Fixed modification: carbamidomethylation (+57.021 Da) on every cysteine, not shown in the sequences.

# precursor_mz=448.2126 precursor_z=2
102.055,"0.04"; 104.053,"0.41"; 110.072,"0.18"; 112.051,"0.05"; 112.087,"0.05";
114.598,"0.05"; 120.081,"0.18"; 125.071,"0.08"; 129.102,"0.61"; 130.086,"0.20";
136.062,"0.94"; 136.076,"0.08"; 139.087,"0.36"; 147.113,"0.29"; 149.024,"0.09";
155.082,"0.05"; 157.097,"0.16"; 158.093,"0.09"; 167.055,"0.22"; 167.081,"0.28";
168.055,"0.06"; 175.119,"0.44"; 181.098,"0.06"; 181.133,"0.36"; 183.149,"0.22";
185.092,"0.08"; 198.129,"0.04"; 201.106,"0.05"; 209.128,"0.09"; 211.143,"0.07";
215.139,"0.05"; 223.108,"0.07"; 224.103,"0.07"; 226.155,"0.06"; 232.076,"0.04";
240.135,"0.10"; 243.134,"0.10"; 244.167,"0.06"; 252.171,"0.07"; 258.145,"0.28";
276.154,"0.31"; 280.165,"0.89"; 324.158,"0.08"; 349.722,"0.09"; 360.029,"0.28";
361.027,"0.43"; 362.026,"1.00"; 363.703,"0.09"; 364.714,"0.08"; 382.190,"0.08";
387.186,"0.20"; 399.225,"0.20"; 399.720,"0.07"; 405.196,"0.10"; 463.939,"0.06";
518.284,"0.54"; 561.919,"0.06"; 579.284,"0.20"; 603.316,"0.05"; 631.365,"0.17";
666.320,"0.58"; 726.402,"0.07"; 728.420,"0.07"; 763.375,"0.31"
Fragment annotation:
ion	m/z
y1 +K	147.113
y2 +E	276.154
y3 +E	405.196
y4 +L	518.284
y5 +I	631.365
y6 +P	728.420
y6²⁺	364.714
y1-H2O	129.102
y1-NH3	130.086
y2-H2O	258.145
y3-H2O	387.186
b2-H3PO4	167.081
b3-H3PO4	280.165
parent-H3PO4²⁺	399.225
Imm-E	102.055
Suggested sequence: S[Phospho]PILEEK
How sure: 99%
PTMs: phosphorylation on S1
Chemical formula: C36H63N8O16P
Monoisotopic mass: 894.4100 Da
Explained intensity: 33%
Protein: Nucleosome-remodeling factor subunit BPTF (BPTF, Q12830)
Organism: Homo sapiens
Order not shown by the fragments: none

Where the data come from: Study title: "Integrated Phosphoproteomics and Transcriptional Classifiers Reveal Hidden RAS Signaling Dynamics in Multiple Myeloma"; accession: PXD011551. The analysed material came from Homo sapiens. Cells lysed in guanidine HCl, trypsin digested, desalted on C18, phosphopeptides enriched by Fe3+-IMAC; nanoLC 3.5 h gradient on C18, Q Exactive Plus, data-dependent HCD, label-free. Experimental condition: health: multiple myeloma; strain: AMO-1; extract: phosphopeptide enrichment (Fe3+-IMAC). Proteolytic enzyme: trypsin. Spectra from Q Exactive Plus, fragmentation method HCD.